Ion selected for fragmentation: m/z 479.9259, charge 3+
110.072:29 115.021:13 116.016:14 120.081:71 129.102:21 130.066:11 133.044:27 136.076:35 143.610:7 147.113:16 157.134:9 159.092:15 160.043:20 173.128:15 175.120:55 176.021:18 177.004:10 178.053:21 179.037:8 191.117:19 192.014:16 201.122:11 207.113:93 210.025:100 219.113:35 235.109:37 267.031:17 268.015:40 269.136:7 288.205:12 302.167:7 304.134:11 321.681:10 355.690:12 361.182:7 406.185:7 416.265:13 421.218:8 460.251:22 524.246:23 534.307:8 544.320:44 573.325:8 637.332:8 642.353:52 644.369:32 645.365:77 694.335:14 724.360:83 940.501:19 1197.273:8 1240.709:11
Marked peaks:
ion	m/z
y1 +R	175.120
y2 +L	288.205
y3 +Q	416.265
y4 +Q	544.320
y5 +T	645.365
b4	421.218
b5 +L	534.307
b6 +C[Carbamidomethyl]	694.335
imm(H)	110.072
imm(C(cam))	133.044
Best candidate: SPHVLC[Carbamidomethyl]VTQQLR
Match confidence: confident
Modifications: carbamidomethylation on C6
Chemical formula: C61H104N20O18S
Mass error: +0.0 ppm
Matched intensity: 22%
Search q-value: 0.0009
Organism: Homo sapiens
Precursor neutral mass: 1436.756 Da
Order taken from the database: S1-V4

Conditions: The sample was digested using trypsin. Instrument = Orbitrap Fusion. Multiply charged fragments may be listed at their singly charged m/z, since the data were charge-deconvoluted.